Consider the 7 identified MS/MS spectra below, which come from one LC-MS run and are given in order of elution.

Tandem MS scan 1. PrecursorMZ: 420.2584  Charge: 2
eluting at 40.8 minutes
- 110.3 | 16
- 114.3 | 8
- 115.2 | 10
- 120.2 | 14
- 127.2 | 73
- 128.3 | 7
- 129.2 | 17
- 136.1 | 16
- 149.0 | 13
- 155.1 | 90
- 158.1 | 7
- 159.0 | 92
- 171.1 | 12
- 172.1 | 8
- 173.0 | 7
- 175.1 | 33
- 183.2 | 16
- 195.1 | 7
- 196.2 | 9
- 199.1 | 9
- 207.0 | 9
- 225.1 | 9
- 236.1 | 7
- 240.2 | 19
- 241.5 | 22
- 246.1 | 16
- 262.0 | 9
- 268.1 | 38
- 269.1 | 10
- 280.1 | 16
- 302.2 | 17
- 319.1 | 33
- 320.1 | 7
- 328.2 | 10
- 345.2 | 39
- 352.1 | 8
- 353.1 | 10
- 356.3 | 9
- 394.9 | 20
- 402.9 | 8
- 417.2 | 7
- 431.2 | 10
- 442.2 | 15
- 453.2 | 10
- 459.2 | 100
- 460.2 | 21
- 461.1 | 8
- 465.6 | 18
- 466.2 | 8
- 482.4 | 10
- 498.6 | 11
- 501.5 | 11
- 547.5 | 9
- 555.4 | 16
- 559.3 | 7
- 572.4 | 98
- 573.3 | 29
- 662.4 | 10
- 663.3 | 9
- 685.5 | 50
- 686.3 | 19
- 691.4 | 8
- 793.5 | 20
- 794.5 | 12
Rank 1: GPLINGLR
Match confidence: 99%
Modified residues: none
Monoisotopic mass: 838.5025 Da
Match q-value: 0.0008
Protein match: Phenylalanine--tRNA ligase alpha subunit (pheS, A0A2N9AUF0)
Order taken from the database: G1-P2, G6-L7
Identified fragments:
ion	m/z
y1	175.1
y3	345.2
y4	459.2
y5	572.4
y6	685.5
b2	155.1
b3	268.1
y1-NH3	158.1
y3-NH3	328.2
y5-NH3	555.4
a2	127.2
a3	240.2
y4 13C	460.2
y5 13C	573.3
y6 13C	686.3

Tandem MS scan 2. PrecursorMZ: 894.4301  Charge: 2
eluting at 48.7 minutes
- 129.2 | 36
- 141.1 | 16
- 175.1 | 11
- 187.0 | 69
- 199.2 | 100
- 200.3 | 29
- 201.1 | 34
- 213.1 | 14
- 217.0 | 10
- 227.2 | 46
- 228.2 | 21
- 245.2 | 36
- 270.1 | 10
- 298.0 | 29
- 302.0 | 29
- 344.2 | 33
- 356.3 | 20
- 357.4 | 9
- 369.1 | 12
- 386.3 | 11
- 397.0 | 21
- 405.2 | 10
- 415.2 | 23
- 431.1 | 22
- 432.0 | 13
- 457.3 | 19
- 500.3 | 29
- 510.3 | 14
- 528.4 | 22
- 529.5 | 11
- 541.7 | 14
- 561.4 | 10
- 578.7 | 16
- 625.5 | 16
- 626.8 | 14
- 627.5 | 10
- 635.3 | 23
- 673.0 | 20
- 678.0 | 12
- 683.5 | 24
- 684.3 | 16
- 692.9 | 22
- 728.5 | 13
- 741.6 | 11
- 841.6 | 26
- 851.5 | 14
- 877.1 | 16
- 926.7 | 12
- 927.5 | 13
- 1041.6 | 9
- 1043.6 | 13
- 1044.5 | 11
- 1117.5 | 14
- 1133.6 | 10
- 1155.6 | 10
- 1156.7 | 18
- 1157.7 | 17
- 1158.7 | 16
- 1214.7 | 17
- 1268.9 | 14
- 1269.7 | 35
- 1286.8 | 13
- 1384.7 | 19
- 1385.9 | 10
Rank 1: ILETAKPTADDLDEGEA
Match confidence: 90%
Modified residues: none
Monoisotopic mass: 1786.8473 Da
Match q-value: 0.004
Protein match: Protein RecA (recA, A0A1S1P431)
Order taken from the database: K6-D11, E14-A17
Identified fragments:
ion	m/z
y4	405.2
b2	227.2
b3	356.3
b4	457.3
b5	528.4
b11	1155.6
b12	1268.9
y2-H2O	201.1
b5-H2O	510.3
a2	199.2
a5	500.3

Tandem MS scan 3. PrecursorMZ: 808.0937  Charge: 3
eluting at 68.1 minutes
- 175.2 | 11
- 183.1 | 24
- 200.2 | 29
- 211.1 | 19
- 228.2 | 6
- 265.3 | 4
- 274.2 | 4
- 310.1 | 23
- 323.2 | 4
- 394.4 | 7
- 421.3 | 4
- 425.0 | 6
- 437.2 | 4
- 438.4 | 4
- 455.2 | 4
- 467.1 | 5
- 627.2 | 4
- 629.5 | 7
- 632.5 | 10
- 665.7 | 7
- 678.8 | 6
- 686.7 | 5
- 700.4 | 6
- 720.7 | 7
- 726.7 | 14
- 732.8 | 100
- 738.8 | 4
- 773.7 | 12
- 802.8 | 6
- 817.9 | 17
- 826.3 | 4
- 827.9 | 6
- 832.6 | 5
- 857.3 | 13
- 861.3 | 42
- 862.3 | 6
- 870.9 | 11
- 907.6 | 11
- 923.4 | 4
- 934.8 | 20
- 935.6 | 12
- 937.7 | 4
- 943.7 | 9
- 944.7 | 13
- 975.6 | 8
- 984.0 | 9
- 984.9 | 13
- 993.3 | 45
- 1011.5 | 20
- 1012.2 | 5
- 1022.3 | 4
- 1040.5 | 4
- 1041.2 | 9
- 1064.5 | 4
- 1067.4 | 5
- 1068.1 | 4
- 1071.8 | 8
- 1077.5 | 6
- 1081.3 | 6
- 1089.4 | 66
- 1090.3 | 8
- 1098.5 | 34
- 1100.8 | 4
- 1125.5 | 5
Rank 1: NLPIVFSTGYGGAGIREPFRDR
Match confidence: 90%
Modified residues: none
Monoisotopic mass: 2421.2553 Da
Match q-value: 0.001
Protein match: Response regulator (BK022_19135, A0A1S1P2M2)
Order taken from the database: N1-L2, P3-I4, F6-S7, T8-I15, R16-D21
Identified fragments:
ion	m/z
y1	175.2
y7	975.6
y15++	826.3
y17++	943.7
y18++	993.3
y20++	1098.5
y20+++	732.8
b2	228.2
y18-H2O++	984.0
b2-NH3	211.1
b4-NH3	421.3
a2	200.2
y15-NH3++ or y15-H2O++	817.9
y16-H2O++ or y16-NH3++	861.3

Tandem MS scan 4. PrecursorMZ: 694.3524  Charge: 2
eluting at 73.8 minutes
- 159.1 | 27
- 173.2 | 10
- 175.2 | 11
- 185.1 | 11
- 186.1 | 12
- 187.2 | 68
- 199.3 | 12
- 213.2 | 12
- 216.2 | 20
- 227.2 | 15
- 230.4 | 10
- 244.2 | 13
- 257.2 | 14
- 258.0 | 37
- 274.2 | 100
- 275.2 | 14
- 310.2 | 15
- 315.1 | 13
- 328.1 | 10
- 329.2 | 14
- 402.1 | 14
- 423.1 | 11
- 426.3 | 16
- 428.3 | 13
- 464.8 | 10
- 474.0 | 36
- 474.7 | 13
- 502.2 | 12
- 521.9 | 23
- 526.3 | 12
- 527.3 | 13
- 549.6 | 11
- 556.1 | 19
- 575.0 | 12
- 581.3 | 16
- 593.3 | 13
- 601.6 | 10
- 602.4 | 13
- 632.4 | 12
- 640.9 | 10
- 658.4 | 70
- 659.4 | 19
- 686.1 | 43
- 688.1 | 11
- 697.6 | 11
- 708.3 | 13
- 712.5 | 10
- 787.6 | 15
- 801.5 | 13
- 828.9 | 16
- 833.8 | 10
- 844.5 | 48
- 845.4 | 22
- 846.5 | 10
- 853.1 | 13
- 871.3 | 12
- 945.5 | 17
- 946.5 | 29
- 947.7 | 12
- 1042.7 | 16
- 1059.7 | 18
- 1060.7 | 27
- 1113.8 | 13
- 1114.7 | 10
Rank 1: DAAANTWGVLDVR
Match confidence: 99%
Modified residues: none
Monoisotopic mass: 1386.6892 Da
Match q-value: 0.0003
Order taken from the database: D1-A2, L10-D11
Identified fragments:
ion	m/z
y1	175.2
y2	274.2
y4	502.2
y6	658.4
y7	844.5
y8	945.5
y9	1059.7
b2	187.2
b3	258.0
b4	329.2
b8	787.6
y2-NH3	257.2
b5-NH3	426.3
b6-H2O	526.3
b6-NH3	527.3
y5 or y11++	601.6
y6 13C	659.4
y7 13C	845.4

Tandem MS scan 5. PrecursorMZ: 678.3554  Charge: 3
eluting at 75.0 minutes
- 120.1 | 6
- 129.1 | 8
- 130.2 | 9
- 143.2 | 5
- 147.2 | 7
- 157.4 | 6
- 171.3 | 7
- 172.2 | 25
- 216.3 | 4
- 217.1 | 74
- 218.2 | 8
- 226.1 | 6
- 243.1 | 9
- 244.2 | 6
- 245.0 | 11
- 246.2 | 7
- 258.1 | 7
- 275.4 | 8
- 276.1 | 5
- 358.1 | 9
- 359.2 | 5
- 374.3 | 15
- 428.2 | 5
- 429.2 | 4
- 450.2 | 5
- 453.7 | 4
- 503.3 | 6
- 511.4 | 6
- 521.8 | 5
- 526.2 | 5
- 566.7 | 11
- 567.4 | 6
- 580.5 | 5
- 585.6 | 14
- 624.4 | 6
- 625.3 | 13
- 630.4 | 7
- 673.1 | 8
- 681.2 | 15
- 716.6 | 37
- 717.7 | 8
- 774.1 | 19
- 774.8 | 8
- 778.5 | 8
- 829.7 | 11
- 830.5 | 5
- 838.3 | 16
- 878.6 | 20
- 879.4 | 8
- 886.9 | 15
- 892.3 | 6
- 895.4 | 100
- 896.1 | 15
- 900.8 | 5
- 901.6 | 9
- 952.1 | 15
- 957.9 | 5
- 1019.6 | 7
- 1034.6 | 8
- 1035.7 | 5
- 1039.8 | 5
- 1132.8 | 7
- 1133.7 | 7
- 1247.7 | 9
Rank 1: MINQDAIDLFNRVEVGAK
Match confidence: 99%
Modified residues: none
Monoisotopic mass: 2032.0412 Da
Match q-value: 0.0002
Order taken from the database: M1-I2, D5-A6, F10-V13, G16-A17
Identified fragments:
ion	m/z
y1	147.2
y3	275.4
y4	374.3
y5	503.3
y9	1019.6
y10	1132.8
y10++	566.7
y11	1247.7
y11++	624.4
y12++	681.2
y14++	774.1
y15++	838.3
y16++	895.4
b2	245.0
b8	901.6
y1-NH3	130.2
a2	217.1
y13++ or b12++	716.6
imm. F	120.1

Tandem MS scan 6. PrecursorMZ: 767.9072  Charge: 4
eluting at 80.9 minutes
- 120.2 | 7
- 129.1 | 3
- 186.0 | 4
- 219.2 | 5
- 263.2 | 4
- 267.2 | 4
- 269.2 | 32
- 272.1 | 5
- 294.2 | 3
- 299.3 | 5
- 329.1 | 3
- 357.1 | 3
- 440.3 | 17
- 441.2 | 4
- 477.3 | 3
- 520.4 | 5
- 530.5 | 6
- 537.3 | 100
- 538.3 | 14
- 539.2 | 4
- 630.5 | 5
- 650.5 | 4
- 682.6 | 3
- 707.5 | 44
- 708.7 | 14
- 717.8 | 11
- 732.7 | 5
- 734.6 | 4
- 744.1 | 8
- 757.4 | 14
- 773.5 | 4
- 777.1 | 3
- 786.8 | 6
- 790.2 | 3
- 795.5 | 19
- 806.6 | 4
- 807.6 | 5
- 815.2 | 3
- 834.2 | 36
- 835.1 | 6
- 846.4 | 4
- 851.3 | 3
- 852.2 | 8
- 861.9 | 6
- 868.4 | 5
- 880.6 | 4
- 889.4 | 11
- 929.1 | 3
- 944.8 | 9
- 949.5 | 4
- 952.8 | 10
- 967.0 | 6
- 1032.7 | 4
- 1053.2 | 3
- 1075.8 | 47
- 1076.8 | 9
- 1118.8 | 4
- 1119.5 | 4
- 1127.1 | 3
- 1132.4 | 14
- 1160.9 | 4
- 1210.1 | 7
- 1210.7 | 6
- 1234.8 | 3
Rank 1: VFQGEREMAADNKLLGQFDLVGIPPAPR
Match confidence: 99%
Modified residues: none
Monoisotopic mass: 3067.5913 Da
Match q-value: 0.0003
Protein match: Chaperone protein DnaK (dnaK, A9W6R7)
Order taken from the database: V1-E7, M8-A10, N12-L14, L15-G16, F18-D19, P25-A26, P27-R28
Identified fragments:
ion	m/z
y2	272.1
y4	440.3
y5	537.3
y5++	269.2
y6	650.5
y7	707.5
y8	806.6
b7	846.4
b10	1119.5
b11	1234.8
b14++	795.5
b16++	880.6
b17++	944.8
b19++	1075.8
b19+++	717.8
b20++	1132.4
b22++	1210.1
y5-NH3	520.4
b3-H2O	357.1
a2	219.2
imm. F	120.2
y4 13C	441.2
y5 13C	538.3
y7 13C	708.7

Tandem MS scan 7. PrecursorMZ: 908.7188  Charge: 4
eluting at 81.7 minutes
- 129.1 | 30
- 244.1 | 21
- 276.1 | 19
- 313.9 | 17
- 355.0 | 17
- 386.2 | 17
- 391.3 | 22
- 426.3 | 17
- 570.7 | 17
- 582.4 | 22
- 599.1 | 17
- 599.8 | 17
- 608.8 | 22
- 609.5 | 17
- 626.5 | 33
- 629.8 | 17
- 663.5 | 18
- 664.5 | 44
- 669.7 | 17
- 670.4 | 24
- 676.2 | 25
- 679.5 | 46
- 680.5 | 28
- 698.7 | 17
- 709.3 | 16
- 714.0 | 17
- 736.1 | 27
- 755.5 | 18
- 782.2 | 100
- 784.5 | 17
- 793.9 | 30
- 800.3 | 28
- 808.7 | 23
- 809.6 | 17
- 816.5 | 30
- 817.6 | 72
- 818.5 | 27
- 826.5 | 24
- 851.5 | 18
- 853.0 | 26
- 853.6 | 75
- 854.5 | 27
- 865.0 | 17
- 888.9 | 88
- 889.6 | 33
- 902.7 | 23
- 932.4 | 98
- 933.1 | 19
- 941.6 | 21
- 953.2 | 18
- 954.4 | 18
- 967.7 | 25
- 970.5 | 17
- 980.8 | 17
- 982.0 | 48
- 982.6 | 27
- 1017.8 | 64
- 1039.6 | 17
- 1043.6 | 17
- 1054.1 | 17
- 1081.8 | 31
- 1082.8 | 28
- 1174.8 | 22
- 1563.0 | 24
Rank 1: TAAFKPAEPGSASAAIEAVSAAAPDALGAAYKSEEIAK
Match confidence: 90%
Modified residues: none
Monoisotopic mass: 3630.8417 Da
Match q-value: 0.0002
Order taken from the database: T1-A3, K5-A7, P9-G10, S11-A15, E17-A18, S20-A21, P24-A30, Y31-K38
Identified fragments:
ion	m/z
y8	967.7
y15	1563.0
y15++	782.2
y16++	817.6
y17++	853.0
y19++	932.4
y20++	982.0
y22++	1081.8
y31+++	982.6
b3	244.1
b4	391.3
b8	816.5
b10	970.5
b15++	679.5
b16++	736.1
y1-H2O	129.1
b11-H2O	1039.6
y13++ or y6	676.2

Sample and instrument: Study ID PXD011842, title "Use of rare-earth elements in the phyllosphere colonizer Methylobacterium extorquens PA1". The specimen is from Methylorubrum extorquens PA1. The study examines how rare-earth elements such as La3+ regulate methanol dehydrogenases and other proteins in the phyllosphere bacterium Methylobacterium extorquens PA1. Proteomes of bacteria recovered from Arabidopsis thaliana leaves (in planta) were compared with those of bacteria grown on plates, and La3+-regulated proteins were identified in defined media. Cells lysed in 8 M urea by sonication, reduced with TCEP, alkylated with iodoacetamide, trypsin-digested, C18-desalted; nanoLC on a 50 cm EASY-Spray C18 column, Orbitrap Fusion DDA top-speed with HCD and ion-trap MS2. The sample: strain: PA1; material: bacterial cells. Proteins were cut into peptides with trypsin. Fragmentation was carried out by HCD, with Orbitrap Fusion as the instrument. Fragment masses are of low resolution, good to about 0.5 m/z.